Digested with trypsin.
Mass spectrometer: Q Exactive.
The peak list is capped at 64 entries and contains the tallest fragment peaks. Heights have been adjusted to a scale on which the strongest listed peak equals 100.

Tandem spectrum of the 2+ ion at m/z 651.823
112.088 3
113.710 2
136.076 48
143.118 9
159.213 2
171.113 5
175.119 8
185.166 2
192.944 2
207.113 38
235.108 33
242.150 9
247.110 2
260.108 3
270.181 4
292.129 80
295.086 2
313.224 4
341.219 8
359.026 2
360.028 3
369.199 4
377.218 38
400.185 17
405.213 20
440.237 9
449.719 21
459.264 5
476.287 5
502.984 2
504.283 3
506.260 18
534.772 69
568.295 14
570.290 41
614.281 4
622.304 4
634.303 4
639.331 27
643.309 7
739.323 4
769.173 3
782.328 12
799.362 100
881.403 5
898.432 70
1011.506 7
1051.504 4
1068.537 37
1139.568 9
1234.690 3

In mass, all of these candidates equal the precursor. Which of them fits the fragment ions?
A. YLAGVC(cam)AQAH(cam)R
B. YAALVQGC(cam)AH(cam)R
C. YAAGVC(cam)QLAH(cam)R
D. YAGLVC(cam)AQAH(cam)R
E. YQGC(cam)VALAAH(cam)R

Answer: D

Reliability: fairly confident
Assigned peaks: 799.362 y6; 292.129 b3; 898.432 y7; 534.772 y9 2+; 136.076 imm Y; 570.290 y10 2+; 377.218 a4; 207.113 a2; 1068.537 y9; 235.108 b2; 639.331 y5; 449.719 y7 2+; 405.213 b4; 506.260 y8 2+; 400.185 y6 2+; 568.295 y4; 440.237 y3; 242.150 int(AGL); 143.118 int(GL-CO); 1139.568 y10; 175.119 y1; 341.219 int(AGLV); 1011.506 y8; 643.309 precursor-NH3 2+; 881.403 y7-NH3; 476.287 a5; 171.113 int(GL); 1051.504 y9-NH3; 369.199 y2; 270.181 int(GLV); 622.304 y5-NH3; 504.283 b5; 260.108 int(VC(cam)); 112.088 imm R-NH3